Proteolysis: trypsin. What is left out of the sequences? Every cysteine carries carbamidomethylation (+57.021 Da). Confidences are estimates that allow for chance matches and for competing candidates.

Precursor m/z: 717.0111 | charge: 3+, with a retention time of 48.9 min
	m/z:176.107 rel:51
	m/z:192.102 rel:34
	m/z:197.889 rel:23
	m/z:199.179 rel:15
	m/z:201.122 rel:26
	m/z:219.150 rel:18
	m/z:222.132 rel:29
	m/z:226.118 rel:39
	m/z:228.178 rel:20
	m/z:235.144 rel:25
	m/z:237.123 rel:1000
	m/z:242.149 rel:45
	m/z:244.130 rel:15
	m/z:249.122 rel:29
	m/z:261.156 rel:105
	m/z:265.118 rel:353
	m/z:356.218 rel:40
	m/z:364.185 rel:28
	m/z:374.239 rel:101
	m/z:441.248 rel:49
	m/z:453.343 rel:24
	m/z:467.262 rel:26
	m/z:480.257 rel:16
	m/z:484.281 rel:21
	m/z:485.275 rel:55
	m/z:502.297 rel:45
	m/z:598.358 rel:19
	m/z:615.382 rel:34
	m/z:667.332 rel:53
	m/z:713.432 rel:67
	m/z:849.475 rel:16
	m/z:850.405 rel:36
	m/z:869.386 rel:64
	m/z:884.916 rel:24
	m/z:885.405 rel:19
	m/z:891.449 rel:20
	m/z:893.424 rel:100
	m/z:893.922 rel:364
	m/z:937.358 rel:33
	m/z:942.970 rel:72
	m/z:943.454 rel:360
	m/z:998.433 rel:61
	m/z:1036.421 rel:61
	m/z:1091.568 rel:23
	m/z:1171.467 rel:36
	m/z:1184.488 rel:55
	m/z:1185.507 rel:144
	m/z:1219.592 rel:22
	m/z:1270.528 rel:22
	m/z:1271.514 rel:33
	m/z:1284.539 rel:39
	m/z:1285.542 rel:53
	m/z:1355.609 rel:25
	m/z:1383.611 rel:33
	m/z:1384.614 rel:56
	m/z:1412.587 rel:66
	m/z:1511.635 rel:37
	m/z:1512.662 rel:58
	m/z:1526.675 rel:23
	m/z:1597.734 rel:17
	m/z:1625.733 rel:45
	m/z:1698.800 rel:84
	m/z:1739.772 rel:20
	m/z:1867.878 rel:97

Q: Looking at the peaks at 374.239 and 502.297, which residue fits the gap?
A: The gap comes to 128.058. The residue that fits is glutamine (Q), residue mass 128.059.

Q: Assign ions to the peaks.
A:
261.16: y2 +NK
374.24: y3 +L
502.30: y4 +Q
615.38: y5 +L
849.48: y7 +SF
1698.80: y14
893.42: y15^2 +S
265.12: b2 +TY
364.19: b3 +V
1185.51: b10
244.13: y2-NH3
485.28: y4-NH3
598.36: y5-NH3
884.92: y15-NH3^2
1867.88: y16-NH3
237.12: a2
242.15: internal LQ

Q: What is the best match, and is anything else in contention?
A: {"TYVSGQYDRDDSFLQLNK": "near certain, 99%"}

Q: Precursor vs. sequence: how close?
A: Against the calculated m/z of 717.0114, the error is -0.4 ppm.